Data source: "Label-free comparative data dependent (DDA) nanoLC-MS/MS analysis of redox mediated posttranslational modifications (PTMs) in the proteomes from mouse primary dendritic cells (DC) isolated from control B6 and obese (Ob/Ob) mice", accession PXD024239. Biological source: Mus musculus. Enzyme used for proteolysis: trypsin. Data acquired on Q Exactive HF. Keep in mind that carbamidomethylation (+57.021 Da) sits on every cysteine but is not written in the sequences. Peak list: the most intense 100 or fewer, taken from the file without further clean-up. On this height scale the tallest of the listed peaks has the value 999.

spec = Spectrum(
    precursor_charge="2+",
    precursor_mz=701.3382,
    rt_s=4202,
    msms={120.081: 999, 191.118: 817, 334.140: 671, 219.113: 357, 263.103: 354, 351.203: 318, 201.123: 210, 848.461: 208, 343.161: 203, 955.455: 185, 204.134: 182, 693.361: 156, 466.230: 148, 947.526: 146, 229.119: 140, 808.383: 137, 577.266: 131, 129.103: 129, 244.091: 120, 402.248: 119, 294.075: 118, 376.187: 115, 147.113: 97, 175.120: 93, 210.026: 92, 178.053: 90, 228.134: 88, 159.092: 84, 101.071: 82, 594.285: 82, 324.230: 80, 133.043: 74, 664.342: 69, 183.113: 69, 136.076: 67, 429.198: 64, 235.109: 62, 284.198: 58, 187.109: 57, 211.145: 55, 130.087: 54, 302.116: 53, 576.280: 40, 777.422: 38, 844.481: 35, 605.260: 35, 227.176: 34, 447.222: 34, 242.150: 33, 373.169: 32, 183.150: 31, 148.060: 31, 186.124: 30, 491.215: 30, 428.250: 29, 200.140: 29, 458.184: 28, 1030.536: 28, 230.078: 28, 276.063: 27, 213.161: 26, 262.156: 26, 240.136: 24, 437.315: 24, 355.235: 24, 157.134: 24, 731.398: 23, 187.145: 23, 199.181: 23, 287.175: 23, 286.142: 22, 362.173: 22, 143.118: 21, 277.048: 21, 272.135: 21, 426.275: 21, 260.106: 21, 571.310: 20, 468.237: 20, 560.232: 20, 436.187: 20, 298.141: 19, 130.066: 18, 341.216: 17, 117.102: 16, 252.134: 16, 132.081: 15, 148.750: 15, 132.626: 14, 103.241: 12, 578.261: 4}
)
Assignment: AFDLFDVQDFGK (confident)
Precursor error: +0.4 ppm
Share of listed intensity explained: 70%
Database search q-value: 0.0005
From protein: Proto-oncogene vav (Vav1, P27870)
Observed mass: 1400.662 Da
Cleavage: one end was not made by the enzyme
Stretches of unproven order: A1-F2, F5-D6
Fragment ions: 101.071 Imm-Q | 120.081 Imm-F | 129.103 y1-H2O | 130.087 y1-NH3 | 147.113 y1 | 186.124 y2-H2O | 187.109 y2-NH3 | 191.118 a2 | 200.140 int. VQ-CO | 201.123 int. DL-CO | 204.134 y2 | 219.113 b2 | 228.134 int. VQ | 229.119 int. DL | 235.109 int. FD-CO | 244.091 int. QD | 263.103 int. FD | 334.140 b3 | 343.161 int. DVQ | 351.203 y3 | 362.173 int. FDV | 376.187 int. FDL | 447.222 b4 | 466.230 y4 | 491.215 int. DLFD | 576.280 b5-H2O | 577.266 y5-NH3 | 693.361 y6 | 808.383 b7 | 955.455 y8